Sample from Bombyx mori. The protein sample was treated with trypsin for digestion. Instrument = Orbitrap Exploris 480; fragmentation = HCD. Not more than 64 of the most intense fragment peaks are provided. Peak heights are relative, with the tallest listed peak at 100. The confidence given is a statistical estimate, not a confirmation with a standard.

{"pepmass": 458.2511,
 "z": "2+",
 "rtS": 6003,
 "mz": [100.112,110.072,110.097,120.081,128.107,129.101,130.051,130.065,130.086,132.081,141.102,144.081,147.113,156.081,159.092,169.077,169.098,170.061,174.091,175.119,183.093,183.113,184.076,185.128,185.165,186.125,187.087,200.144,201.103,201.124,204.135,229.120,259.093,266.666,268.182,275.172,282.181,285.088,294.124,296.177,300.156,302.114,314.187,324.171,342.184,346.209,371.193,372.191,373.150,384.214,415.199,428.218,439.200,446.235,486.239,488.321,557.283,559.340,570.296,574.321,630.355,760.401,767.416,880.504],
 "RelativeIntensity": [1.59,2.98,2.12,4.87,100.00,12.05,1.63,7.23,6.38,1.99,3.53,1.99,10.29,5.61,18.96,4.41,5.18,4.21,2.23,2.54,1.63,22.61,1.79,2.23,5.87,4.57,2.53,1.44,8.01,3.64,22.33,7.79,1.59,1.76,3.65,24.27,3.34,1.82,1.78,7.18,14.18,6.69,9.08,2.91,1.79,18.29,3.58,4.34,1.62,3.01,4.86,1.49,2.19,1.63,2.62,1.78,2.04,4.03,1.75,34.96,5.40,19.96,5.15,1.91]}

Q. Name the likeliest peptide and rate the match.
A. (ac)-LWDLAAGK, probability 0.85

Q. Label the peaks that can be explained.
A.
128.107	a1
129.101	y1-H2O
130.086	y1-NH3
147.113	y1
159.092	Imm-W
185.128	int(LA)
186.125	y2-H2O
201.124	int(DL-CO)
204.135	y2
229.120	int(DL)
275.172	y3
300.156	int(DLA)
302.114	int(WD)
314.187	a2
324.171	b2-H2O
342.184	b2
346.209	y4
371.193	int(DLAA)
372.191	y7-NH3^2+
415.199	int(WDL)
439.200	b3-H2O
486.239	int(WDLA)
570.296	b4
574.321	y6
760.401	y7

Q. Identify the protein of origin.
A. Pleiotropic regulator 1 (A0A8R1WIX8), residues 295 to 302 (not unique: other genes encoding it, 3).

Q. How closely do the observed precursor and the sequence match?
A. m/z calculated: 458.2504. Resulting error: +1.6 ppm.

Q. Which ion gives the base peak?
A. The peak at m/z 128.107 is assigned to a1, which represents the first residue (L), charge 1+, minus CO.

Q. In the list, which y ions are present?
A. y1, y2, y3, y4, y6 and y7.